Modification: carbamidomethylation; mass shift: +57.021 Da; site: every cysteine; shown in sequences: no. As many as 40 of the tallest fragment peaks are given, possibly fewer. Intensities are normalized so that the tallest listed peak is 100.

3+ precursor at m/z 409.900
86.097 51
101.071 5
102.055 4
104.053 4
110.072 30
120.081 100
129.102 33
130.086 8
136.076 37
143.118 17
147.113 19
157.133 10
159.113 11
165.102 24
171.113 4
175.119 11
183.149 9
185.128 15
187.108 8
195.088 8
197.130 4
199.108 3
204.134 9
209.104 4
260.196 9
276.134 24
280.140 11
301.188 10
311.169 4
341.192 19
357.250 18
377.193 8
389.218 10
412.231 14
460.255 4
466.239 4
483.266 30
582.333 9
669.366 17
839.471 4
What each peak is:
mz,ion
147.113,y1
204.134,y2
341.192,y3
412.231,y4
483.266,y5
582.333,y6
669.366,y7
839.471,y9
276.134,b2
389.218,b3
460.255,b4
129.102,y1-H2O
130.086,y1-NH3
187.108,y2-NH3
466.239,y5-NH3
143.118,internal-AV-CO
157.133,internal-LA-CO
171.113,internal-AV
185.128,internal-LA
195.088,internal-HG
209.104,internal-AH
280.140,internal-AAH
86.097,L/I immonium
101.071,Q immonium
110.072,H immonium
120.081,F immonium
ID: FQLAVSVAAHGK
Reliability: high, 99%
Elemental formula: C56H90N16O15
Calculated monoisotopic mass: 1226.6772 Da
Explained intensity: 75%
Precursor neutral mass: 1226.678 Da

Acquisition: The sample originates from Dreissena polymorpha. The peptides result from digestion with trypsin. The instrument was Q Exactive HF.